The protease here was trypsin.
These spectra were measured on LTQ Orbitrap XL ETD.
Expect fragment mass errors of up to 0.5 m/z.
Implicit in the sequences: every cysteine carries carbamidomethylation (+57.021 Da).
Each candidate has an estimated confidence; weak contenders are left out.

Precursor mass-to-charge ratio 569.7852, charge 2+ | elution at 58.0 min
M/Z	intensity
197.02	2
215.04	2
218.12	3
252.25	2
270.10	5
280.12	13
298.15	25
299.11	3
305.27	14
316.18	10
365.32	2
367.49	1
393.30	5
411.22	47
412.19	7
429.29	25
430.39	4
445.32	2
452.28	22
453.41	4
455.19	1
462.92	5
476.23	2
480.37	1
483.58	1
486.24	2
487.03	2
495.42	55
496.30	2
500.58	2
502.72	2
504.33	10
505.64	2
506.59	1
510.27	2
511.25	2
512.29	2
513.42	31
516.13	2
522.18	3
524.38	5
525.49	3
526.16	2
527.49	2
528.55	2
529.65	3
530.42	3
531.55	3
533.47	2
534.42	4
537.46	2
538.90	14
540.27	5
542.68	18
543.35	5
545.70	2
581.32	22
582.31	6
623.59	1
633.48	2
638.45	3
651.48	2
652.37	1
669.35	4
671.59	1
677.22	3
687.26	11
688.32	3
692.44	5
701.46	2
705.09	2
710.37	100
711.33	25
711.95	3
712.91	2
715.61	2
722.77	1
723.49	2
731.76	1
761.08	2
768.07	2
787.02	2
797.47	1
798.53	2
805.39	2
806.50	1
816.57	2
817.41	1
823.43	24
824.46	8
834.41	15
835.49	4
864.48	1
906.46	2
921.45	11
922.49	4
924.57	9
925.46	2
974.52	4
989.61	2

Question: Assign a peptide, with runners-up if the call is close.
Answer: (+42.01)-ATTLEEFSAK
Est. probability: 99%
Runners-up: none in contention

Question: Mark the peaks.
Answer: 215.04 = b2; 218.12 = y2; 298.15 = b3-H2O; 305.27 = y3; 316.18 = b3; 411.22 = b4-H2O; 412.19 = b4-H2O iso1; 429.29 = b4; 430.39 = b4 iso1; 452.28 = y4; 453.41 = y4 iso1; 504.33 = y9-H2O++; 513.42 = y9++; 540.27 = b5-H2O; 581.32 = y5; 582.31 = y5 iso1; 669.35 = b6-H2O; 687.26 = b6; 688.32 = b6 iso1; 692.44 = y6-H2O; 710.37 = y6; 711.33 = y6 iso1; 823.43 = y7; 824.46 = y7 iso1; 834.41 = b7; 835.49 = b7 iso1; 921.45 = b8; 922.49 = b8 iso1; 924.57 = y8; 925.46 = y8 iso1; 974.52 = b9-H2O